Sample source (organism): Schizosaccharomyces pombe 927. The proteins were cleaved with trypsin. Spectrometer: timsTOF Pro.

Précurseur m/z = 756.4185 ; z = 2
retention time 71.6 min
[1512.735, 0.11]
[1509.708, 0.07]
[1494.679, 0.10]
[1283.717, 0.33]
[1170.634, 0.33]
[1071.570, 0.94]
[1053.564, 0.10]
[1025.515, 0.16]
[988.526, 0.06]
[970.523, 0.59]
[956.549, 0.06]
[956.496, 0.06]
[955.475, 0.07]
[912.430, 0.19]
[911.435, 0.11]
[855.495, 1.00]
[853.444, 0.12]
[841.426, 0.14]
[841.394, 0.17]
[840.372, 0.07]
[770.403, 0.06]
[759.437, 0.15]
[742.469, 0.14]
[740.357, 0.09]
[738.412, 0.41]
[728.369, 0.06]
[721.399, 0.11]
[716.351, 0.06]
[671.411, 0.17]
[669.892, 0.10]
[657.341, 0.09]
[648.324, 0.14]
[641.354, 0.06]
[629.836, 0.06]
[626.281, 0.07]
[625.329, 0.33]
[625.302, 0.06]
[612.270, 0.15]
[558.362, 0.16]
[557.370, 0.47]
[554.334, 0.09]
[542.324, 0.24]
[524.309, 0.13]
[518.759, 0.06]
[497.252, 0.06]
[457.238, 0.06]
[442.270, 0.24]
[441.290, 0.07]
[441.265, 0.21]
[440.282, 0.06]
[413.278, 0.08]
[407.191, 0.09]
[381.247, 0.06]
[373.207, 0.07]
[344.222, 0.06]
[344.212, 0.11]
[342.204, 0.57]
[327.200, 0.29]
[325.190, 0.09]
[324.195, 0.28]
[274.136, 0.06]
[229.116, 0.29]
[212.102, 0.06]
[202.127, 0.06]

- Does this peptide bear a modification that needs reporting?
  No.

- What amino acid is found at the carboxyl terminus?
  Valine, written V.

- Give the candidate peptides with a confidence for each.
  EVLVTDPSNPTKLV
Reliability: high

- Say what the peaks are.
  212.10 is internal NP, 229.12 is b2, 324.20 is b3-18, 342.20 is b3, 413.28 is a4, 441.27 is b4, 524.31 is b5-18, 542.32 is b5, 557.37 is y5, 625.33 is internal PSNPTK, 657.34 is b6, 671.41 is y6, 841.43 is b8, 855.50 is y8, 955.48 is b9, 970.52 is y9, 1053.56 is y10-18, 1071.57 is y10, 1170.63 is y11, 1283.72 is y12

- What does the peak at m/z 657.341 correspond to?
  The signal at m/z 657.341 is annotated b6: the first 6 residues (EVLVTD), charge 1+.